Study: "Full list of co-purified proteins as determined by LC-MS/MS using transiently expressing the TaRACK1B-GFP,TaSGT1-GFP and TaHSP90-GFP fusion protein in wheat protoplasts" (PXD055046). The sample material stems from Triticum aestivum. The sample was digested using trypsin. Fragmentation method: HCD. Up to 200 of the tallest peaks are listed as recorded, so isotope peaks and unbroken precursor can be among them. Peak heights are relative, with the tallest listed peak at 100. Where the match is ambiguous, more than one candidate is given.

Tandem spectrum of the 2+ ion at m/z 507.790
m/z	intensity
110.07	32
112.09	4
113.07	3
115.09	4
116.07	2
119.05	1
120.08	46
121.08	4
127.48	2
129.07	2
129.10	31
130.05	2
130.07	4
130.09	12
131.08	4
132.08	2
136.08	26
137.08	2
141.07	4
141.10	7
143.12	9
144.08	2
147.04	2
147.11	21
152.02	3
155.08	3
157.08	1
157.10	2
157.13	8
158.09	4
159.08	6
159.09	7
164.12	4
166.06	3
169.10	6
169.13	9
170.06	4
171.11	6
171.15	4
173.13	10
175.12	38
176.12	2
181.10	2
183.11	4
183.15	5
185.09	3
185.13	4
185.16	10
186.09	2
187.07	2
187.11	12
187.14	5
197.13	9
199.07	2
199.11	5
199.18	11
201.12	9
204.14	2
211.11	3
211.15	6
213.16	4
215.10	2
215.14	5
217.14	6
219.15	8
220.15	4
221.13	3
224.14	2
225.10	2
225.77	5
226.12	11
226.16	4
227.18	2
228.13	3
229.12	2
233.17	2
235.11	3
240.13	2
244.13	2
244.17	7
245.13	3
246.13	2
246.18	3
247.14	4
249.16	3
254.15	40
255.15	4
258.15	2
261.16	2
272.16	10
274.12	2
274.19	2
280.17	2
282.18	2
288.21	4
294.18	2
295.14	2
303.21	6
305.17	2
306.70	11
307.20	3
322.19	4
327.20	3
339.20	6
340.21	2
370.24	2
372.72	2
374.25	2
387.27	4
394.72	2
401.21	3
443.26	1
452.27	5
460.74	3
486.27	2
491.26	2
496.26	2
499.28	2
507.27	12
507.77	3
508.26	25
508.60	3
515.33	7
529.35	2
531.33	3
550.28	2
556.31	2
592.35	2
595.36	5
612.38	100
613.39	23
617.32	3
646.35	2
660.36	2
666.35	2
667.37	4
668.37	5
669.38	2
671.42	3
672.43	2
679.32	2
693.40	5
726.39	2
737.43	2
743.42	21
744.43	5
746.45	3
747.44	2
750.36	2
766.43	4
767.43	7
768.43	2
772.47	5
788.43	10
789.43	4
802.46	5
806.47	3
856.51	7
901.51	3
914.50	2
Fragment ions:
imm. R-NH3: 112.09
a2: 131.08
b2-H2O: 141.07
y1-NH3: 158.09
b2: 159.08
y1: 175.12
y1 iso1: 176.12
a3: 244.17
b3-H2O: 254.15
b3: 272.16
y2: 274.19
y5^2+: 306.70
y5^2+ iso1: 307.20
PQI internal: 339.20
PQI internal iso1: 340.21
y3-NH3: 370.24
y3: 387.27
precursor-NH3^2+: 499.28
y4: 515.33
y5-NH3: 595.36
y5: 612.38
y5 iso1: 613.39
y6-NH3: 726.39
y6: 743.42
y6 iso1: 744.43
y7: 856.51
Peptide: ASLMPQIVR
Confidence in the match: very high
Other contenders: none in contention
PTMs: none
Formula: C44H79N13O12S
Share of listed intensity explained: 32%